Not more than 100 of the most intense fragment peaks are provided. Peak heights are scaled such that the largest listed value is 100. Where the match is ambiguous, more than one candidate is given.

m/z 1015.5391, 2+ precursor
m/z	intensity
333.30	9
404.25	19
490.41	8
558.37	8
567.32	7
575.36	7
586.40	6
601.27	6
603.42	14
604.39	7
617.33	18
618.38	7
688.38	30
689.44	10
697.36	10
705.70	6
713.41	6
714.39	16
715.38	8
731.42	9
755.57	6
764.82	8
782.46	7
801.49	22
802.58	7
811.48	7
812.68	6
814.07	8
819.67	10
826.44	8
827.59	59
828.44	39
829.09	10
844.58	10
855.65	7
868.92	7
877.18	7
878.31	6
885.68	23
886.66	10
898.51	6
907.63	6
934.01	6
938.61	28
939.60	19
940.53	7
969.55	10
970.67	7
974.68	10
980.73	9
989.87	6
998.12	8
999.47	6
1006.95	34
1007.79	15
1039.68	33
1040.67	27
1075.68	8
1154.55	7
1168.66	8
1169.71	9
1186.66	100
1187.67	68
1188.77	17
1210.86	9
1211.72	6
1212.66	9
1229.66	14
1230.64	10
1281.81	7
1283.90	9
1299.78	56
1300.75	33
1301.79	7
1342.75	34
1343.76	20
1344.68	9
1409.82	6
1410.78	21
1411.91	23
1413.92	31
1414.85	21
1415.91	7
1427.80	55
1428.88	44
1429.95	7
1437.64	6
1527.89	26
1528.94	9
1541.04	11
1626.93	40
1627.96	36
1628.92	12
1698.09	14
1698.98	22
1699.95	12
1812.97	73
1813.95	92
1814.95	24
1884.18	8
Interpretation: FIDNIQIFTHLANVADAK, very high, 99%
PTMs: none; Molecular formula: C93H144N24O27; Theoretical neutral mass: 2029.0633 Da; Error: +0.2 ppm; Matched intensity: 73%; Bond coverage: 15 of 17; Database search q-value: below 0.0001; Neutral mass: 2029.064 Da; Order not fixed by the main ion series: F1-I2, D3-N4
Fragment matches:
333.30,y3 +DAK
404.25,y4 +A
617.33,y6 +NV
688.38,y7 +A
801.49,y8 +L
938.61,y9 +H
1039.68,y10 +T
1186.66,y11 +F
1299.78,y12 +I
1427.80,y13 +Q
1541.04,y14 +I
885.68,y16++ +DN
490.41,b4
603.42,b5 +I
731.42,b6 +Q
844.58,b7 +I
1229.66,b10 +FTH
1342.75,b11 +L
1413.92,b12 +A
1527.89,b13 +N
1626.93,b14 +V
814.07,b14++
1698.09,b15 +A
1812.97,b16 +D
1884.18,b17 +A
1168.66,y11-H2O
1169.71,y11-NH3
1281.81,y12-H2O
1409.82,y13-H2O
1410.78,y13-NH3
586.40,b5-NH3
713.41,b6-H2O
714.39,b6-NH3
826.44,b7-H2O
974.68,b8-NH3
1075.68,b9-NH3
1212.66,b10-NH3
575.36,a5
1006.95,p-H2O++
618.38,y6 13C
689.44,y7 13C
715.38,b6-NH3 13C
802.58,y8 13C
939.60,y9 13C
1040.67,y10 13C
1187.67,y11 13C
1230.64,b10 13C
1300.75,y12 13C
1343.76,b11 13C
1411.91,y13-NH3 13C
1414.85,b12 13C
1428.88,y13 13C
1528.94,b13 13C
1627.96,b14 13C
1813.95,b16 13C

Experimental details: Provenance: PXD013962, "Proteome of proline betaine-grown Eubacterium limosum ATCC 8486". The biological source of the sample is Eubacterium limosum. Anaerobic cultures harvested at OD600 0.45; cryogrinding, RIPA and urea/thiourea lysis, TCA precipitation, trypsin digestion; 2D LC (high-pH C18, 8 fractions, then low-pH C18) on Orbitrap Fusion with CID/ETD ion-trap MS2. Experimental condition: strain: ATCC 8486; material: cells; medium: defined medium with 50 mM proline betaine; treatment: growth substrate proline betaine. Cleavage enzyme: trypsin. Instrument for these spectra: Orbitrap Fusion. Fragment m/z values are accurate only to about 0.5.